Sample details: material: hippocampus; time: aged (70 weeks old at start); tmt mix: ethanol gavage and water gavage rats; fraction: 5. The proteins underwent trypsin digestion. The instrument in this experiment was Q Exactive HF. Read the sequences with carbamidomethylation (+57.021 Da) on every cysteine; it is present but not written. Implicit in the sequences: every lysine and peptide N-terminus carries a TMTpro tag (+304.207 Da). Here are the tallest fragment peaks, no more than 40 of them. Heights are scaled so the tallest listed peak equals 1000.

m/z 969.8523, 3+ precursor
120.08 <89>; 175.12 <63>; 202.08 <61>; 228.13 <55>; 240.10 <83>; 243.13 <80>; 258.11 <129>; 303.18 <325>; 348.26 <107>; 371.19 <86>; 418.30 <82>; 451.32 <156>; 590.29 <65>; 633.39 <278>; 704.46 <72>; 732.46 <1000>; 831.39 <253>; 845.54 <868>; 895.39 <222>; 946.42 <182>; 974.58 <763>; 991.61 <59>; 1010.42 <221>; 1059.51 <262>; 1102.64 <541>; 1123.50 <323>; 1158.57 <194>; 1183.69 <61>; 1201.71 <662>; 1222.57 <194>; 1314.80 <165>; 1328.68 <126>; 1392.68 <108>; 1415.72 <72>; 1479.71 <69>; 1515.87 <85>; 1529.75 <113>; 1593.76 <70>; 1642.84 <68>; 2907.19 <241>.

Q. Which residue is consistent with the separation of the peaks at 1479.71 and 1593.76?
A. The interval measures 114.05 and matches asparagine (N), residue mass 114.04.

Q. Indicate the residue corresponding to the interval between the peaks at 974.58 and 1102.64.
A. With a residue mass of 128.06, glutamine (Q) matches the gap of 128.06.

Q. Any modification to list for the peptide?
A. Yes, it bears oxidation on M19.

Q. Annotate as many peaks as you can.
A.
y1: 175.12
y2: 303.18
y5: 590.29
y8: 895.39
y9: 1010.42
y10: 1123.50
y11: 1222.57
y13: 1392.68
y14: 1479.71
y15: 1593.76
b1: 418.30
b3: 633.39
b4: 732.46
b5: 845.54
b6: 974.58
b7: 1102.64
b8: 1201.71
b9: 1314.80
b11: 1515.87
y8-CH4SO: 831.39
y9-CH4SO: 946.42
y10-CH4SO: 1059.51
y11-CH4SO: 1158.57
y13-CH4SO: 1328.68
y14-CH4SO: 1415.72
y15-CH4SO: 1529.75
y16-CH4SO: 1642.84
b8-H2O: 1183.69
a4: 704.46
internal NS: 202.08
internal QV: 228.13
internal EQ-H2O: 240.10
internal LE: 243.13
internal EQ: 258.11
internal LEQ: 371.19

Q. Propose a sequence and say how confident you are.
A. LTNVLEQVLNSGLVIDGTM[Oxidation]ATDQR
Confidence: confident, 99%
Not ruled out: none in contention

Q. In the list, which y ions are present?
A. y1, y2, y5, y8, y9, y10, y11, y13, y14 and y15.

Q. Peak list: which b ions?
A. b1, b3, b4, b5, b6, b7, b8, b9 and b11.

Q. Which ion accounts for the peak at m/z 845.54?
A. The annotation at m/z 845.54 is b5, which stands for the first 5 residues (LTNVL), charge 1+.

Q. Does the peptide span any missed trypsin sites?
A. No, none.